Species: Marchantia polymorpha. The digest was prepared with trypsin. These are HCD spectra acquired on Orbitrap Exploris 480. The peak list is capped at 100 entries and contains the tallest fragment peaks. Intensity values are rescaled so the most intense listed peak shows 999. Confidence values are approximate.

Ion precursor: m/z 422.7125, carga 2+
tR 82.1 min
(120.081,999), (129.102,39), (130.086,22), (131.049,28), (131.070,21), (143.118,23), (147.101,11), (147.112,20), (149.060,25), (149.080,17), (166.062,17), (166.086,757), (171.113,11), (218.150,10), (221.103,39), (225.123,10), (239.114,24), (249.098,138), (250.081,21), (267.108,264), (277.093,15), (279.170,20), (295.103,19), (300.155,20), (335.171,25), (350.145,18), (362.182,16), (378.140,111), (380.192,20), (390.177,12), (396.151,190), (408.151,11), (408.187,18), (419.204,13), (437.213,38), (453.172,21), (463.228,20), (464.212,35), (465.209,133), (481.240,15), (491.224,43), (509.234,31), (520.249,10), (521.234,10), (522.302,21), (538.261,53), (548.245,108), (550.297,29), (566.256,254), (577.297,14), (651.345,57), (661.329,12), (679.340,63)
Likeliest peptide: EHELGLF
Estimated confidence: firm
Error: -2.6 ppm | Matched intensity: 82% | Backbone bonds with an ion: 5 of 6 | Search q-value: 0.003 | Specificity: one end was not made by the enzyme
Peak assignments:
120.081  Imm-F
143.118  LG-CO internal
166.086  y1+
171.113  LG internal
239.114  a2+
249.098  b2-H2O+
267.108  b2+
279.170  y2+
300.155  ELG internal
362.182  HEL-H2O internal
378.140  b3-H2O+
380.192  HEL internal
396.151  b3+
437.213  HELG internal
481.240  a4+
491.224  b4-H2O+
509.234  b4+
538.261  a5+
548.245  b5-H2O+
566.256  b5+
651.345  a6+
661.329  b6-H2O+
679.340  b6+